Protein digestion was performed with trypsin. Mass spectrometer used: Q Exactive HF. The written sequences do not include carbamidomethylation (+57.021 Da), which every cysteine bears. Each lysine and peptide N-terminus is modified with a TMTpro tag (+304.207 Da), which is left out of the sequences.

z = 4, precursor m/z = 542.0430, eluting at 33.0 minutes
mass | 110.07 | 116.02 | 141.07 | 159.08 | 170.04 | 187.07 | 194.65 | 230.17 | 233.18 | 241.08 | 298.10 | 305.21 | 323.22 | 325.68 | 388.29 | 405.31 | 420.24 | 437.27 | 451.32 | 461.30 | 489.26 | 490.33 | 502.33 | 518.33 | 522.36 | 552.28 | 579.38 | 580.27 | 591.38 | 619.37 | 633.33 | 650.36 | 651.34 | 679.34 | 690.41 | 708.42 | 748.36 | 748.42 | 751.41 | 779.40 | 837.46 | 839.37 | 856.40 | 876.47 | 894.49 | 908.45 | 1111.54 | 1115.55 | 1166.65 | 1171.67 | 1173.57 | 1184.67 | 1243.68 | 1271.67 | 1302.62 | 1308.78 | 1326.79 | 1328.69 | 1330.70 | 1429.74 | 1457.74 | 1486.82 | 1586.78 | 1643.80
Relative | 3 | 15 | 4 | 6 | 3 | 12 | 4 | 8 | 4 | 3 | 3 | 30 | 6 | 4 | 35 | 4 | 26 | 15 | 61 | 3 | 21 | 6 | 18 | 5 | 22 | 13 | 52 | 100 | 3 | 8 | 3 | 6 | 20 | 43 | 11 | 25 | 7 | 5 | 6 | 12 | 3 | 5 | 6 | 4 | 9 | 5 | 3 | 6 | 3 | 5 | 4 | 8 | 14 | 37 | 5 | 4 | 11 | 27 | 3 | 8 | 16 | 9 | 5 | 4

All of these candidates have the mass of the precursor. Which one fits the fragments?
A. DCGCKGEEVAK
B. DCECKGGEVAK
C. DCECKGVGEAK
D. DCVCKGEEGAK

D.

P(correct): 0.99
Peak annotations: 159.08 = int. GE-CO | 187.07 = int. GE | 305.21 = intact tag | 420.24 = b1 | 451.32 = y1 | 490.33 = int. KG | 522.36 = y2 | 552.28 = a2 | 579.38 = y3 | 580.27 = b2 | 619.37 = int. KGE | 650.36 = int. CKG | 651.34 = a3 | 679.34 = b3 | 690.41 = y4-H2O | 708.42 = y4 | 748.42 = int. KGEE | 779.40 = int. CKGE | 837.46 = y5 | 839.37 = b4 | 876.47 = y6-H2O | 894.49 = y6 | 1243.68 = a5 | 1271.67 = b5 | 1308.78 = y7-H2O | 1326.79 = y7 | 1328.69 = b6 | 1429.74 = a7 | 1457.74 = b7 | 1486.82 = y8 | 1586.78 = b8 | 1643.80 = b9